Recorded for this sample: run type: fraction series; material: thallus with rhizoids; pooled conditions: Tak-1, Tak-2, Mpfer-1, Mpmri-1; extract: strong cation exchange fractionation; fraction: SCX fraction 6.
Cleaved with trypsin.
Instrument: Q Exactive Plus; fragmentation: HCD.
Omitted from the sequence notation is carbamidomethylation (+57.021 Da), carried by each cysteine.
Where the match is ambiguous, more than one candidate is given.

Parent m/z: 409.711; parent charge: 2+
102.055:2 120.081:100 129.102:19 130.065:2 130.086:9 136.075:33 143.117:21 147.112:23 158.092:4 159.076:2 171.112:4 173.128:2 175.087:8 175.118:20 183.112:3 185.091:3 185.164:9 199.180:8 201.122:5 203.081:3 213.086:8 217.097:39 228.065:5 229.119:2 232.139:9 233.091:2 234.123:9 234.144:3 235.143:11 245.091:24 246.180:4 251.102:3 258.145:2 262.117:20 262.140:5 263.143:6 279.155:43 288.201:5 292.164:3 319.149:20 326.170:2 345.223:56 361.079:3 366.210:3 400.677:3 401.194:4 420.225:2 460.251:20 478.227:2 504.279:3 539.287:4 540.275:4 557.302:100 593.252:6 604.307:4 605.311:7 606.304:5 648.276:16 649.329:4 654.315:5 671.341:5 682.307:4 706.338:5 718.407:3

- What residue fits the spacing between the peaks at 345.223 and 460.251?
  For a gap of 115.028, the match is aspartate (D), with residue mass 115.027.

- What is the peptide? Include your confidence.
  FNPDIGR (near certain, 99%)

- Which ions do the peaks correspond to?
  [(175.118, "y1+"), (232.139, "y2+"), (345.223, "y3+"), (460.251, "y4+"), (557.302, "y5+"), (279.155, "y5++"), (671.341, "y6+"), (262.117, "b2+"), (158.092, "y1-NH3+"), (539.287, "y5-H2O+"), (540.275, "y5-NH3+"), (654.315, "y6-NH3+"), (245.091, "b2-NH3+"), (234.123, "a2+"), (401.194, "parent-NH3++"), (143.117, "int(IG-CO)"), (171.112, "int(IG)"), (185.091, "int(PD-CO)"), (201.122, "int(DI-CO)"), (213.086, "int(PD)"), (229.119, "int(DI)"), (326.170, "int(PDI)"), (120.081, "F immonium")]

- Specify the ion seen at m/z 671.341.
  m/z 671.341 = y6+; the last 6 residues (NPDIGR), charge 1+.